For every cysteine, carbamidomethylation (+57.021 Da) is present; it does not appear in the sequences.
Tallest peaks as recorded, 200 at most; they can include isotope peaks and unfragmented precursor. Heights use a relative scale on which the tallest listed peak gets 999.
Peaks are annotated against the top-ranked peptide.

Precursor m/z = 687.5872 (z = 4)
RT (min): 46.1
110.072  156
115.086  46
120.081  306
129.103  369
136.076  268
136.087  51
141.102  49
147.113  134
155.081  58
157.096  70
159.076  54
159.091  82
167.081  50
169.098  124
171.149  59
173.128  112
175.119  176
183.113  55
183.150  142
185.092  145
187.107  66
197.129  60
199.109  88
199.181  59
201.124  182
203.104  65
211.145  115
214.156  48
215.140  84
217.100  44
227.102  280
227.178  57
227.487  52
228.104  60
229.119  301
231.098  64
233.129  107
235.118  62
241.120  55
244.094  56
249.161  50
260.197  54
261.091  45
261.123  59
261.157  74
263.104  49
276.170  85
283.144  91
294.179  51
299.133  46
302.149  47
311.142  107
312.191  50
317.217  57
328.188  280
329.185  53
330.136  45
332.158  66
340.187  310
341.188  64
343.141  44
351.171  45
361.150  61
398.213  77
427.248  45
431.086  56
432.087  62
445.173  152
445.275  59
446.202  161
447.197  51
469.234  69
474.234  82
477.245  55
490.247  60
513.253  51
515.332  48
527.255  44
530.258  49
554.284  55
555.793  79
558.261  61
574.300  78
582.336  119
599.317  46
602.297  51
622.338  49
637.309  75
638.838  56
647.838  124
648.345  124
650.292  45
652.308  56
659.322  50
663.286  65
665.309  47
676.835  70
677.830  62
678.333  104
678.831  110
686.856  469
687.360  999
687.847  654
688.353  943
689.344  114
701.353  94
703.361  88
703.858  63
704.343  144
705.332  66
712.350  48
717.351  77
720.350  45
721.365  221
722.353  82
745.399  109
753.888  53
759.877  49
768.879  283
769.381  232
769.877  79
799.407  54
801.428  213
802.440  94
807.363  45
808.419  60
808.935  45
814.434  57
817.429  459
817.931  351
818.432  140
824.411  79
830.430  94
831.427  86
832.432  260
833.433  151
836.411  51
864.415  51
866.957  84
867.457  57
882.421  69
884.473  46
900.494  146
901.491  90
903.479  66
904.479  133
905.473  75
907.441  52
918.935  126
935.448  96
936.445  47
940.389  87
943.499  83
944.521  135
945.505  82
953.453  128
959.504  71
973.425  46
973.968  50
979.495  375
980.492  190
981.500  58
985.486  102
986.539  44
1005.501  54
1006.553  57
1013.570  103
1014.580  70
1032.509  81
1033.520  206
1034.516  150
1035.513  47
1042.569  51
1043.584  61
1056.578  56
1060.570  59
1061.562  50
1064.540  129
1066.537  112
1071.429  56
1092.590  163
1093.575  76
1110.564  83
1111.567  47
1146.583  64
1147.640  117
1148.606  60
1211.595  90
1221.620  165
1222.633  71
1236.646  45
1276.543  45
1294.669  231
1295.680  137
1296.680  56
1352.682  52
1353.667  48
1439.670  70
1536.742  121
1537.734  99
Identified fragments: 147.113 y1 +K, 260.197 y2 +L, 317.217 y3 +G, 445.275 y4 +Q, 582.336 y5 +H, 745.399 y6 +Y, 832.432 y7 +S, 979.495 y8 +F, 490.247 y8^2+, 1092.590 y9 +I, 1221.620 y10 +E, 1352.682 y11 +M, 676.835 y11^2+, 720.350 y12^2+ +S, 1536.742 y13 +P, 768.879 y13^2+, 276.170 b2 +FK, 721.365 b6, 129.103 y1-H2O, 759.877 y13-H2O^2+, 703.361 b6-H2O, 704.343 b6-NH3, 332.158 internal PAY, 445.173 internal EPSM, 446.202 internal PAYN, 558.261 internal PSMEI, 110.072 immonium H, 120.081 immonium F, 136.076 immonium Y, 769.381 y13^2+ 13C, 769.877 y13^2+ 13C2, 833.433 y7 13C, 980.492 y8 13C, 981.500 y8 13C2, 1222.633 y10 13C, 1537.734 y13 13C
Candidate: FKPAYNPYTEPSMEIFSYHQGLK - 99%
PTMs: none
Chemical formula: C129H183N29O36S
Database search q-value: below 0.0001
Source protein: Phenylalanine--tRNA ligase alpha subunit (FARSA, A7MBD4)
Protein positions: 405-427
Precursor neutral mass: 2746.320 Da

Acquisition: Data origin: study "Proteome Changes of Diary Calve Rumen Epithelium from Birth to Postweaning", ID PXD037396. The sample is from Bos taurus. The sample: strain: Holstein; material: rumen epithelium. The protein sample was treated with trypsin for digestion. Acquired on Q Exactive HF with HCD.